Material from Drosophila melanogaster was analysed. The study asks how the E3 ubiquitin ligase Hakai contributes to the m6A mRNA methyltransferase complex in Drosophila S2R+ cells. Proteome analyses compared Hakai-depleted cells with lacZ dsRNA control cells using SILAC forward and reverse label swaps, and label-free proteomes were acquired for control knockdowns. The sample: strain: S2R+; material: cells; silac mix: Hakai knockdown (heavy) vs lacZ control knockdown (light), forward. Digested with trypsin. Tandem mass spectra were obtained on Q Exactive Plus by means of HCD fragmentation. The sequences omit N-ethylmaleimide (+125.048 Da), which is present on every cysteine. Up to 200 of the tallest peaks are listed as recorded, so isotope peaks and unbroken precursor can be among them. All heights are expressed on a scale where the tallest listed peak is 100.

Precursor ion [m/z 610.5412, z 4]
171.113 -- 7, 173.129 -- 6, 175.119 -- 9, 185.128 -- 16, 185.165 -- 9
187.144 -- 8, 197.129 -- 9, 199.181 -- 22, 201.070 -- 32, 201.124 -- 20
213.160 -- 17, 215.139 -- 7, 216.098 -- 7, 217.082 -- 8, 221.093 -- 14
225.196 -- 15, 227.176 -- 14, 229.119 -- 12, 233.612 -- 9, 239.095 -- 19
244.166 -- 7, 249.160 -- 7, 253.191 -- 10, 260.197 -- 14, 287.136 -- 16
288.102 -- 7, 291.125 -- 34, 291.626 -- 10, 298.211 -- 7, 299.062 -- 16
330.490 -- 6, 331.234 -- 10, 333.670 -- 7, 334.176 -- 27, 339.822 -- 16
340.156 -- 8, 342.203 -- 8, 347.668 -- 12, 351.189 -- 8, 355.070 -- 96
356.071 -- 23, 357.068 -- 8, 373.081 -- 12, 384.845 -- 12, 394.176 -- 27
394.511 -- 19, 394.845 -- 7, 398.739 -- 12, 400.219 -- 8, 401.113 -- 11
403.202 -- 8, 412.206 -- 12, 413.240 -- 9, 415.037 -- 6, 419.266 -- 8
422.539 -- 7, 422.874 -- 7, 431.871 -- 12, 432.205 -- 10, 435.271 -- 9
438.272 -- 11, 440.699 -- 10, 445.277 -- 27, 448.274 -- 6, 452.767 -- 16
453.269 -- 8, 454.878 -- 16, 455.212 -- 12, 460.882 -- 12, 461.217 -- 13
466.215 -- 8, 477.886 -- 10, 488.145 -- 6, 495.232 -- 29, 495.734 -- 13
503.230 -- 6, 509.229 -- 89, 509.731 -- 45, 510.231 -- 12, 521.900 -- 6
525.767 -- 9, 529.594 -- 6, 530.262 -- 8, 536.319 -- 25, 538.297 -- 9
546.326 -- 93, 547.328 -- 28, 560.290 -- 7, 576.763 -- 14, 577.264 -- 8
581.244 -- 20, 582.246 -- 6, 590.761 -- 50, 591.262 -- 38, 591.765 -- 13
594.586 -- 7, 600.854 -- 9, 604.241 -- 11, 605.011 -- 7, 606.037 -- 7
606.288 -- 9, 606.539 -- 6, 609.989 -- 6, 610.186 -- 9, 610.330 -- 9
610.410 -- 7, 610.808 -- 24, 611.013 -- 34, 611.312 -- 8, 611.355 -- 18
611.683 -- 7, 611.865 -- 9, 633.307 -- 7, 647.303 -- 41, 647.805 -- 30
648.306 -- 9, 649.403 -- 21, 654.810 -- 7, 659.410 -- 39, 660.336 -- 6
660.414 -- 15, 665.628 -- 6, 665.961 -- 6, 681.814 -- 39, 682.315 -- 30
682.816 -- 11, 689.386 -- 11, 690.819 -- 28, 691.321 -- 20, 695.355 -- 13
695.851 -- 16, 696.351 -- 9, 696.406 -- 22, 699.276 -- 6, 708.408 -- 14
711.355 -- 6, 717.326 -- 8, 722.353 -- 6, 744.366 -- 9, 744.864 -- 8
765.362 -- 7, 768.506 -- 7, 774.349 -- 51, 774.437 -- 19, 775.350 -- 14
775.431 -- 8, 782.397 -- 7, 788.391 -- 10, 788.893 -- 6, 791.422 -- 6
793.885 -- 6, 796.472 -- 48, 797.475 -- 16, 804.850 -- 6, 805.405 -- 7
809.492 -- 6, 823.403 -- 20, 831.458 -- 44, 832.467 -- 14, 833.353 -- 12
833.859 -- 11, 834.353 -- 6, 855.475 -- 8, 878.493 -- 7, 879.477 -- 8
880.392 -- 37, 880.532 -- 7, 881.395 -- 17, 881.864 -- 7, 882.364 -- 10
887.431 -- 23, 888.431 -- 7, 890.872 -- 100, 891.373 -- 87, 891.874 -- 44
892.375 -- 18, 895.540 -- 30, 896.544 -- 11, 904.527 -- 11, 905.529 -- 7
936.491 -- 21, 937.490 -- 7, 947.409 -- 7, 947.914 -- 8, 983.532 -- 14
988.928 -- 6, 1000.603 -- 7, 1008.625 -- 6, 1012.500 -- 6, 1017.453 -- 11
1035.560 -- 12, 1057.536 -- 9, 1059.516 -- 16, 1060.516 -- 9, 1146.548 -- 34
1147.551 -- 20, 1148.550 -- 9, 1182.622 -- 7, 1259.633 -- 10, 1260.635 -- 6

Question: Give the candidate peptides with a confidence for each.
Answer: RGHDDLADHYLSCGDLTNALK
Conf.: confident

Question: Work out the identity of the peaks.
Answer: 890.872 (b15(2+)); 546.326 (y5); 509.229 (b9(2+)); 891.373 (b15(2+) isotope); 590.761 (b10(2+)); 509.731 (b9(2+) isotope); 831.458 (y8); 891.874 (b15(2+) 2nd isotope); 647.303 (b11(2+)); 681.814 (b12-18(2+)); 659.410 (y6); 591.262 (b10(2+) isotope); 880.392 (b8); 1146.548 (y10); 291.125 (b5(2+)); 682.315 (b12-18(2+) isotope); 647.805 (b11(2+) isotope); 690.819 (b12(2+)); 547.328 (y5 isotope); 445.277 (y4); 394.176 (b10(3+)); 581.244 (b5); 691.321 (b12(2+) isotope); 1147.551 (y10 isotope); 201.124 (LS internal); 774.437 (y7); 394.511 (b10(3+) isotope); 892.375 (b15(2+) 3rd isotope); 881.395 (b8 isotope); 185.128 (LA internal); 1059.516 (y9); 287.136 (TNA internal); 339.822 (b9(3+)); 660.414 (y6 isotope); 260.197 (y2); 832.467 (y8 isotope); 461.217 (b12(3+) isotope); 591.765 (b10(2+) 2nd isotope); 229.119 (DL internal); 431.871 (b11(3+)); 347.668 (b6(2+)); 460.882 (b12(3+)); 510.231 (b9(2+) 2nd isotope); 833.353 (b14(2+)); 682.816 (b12-18(2+) 2nd isotope); 833.859 (b14(2+) isotope); 1017.453 (b9); 401.113 (CGD internal); 331.234 (y3); 882.364 (b15-17(2+)); 440.699 (b8(2+)); 1259.633 (y11); 432.205 (b11(3+) isotope); 291.626 (b5(2+) isotope); 233.612 (b4(2+)); 1060.516 (y9 isotope); 197.129 (LT-18 internal); 648.306 (b11(2+) 2nd isotope); 606.288 (precursor-17(4+)); 1148.550 (y10 2nd isotope); 187.144 (LT-28 internal); 947.914 (b16(2+) isotope); 400.219 (LTNA internal); 530.262 (y9(2+)); 351.189 (b3); 466.215 (b4); 340.156 (b9(3+) isotope); 881.864 (b15-18(2+)); 765.362 (b7); 215.139 (LT internal); 606.037 (precursor-18(4+)); 947.409 (b16(2+)); 394.845 (b10(3+) 2nd isotope); 216.098 (TN internal); 606.539 (precursor-17(4+) isotope); 488.145 (SCGD internal); 582.246 (b5 isotope); 665.961 (b17(3+) isotope); 834.353 (b14(2+) 2nd isotope); 173.129 (LS-28 internal); 804.850 (b13(2+)); 988.928 (b17-18(2+)); 1260.635 (y11 isotope); 665.628 (b17(3+))

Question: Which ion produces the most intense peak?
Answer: The ion b15(2+) gives the peak at m/z 890.872; it corresponds to the first 15 residues (RGHDDLADHYLSCGD), charge 2+.

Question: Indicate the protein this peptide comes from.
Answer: COP9 signalosome complex subunit 1b (CSN1b, Q9VVU5), residues 195 to 215.

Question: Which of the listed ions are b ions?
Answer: b3, b4, b5, b6, b7, b8, b9, b10, b11, b12, b13, b14, b15, b16 and b17.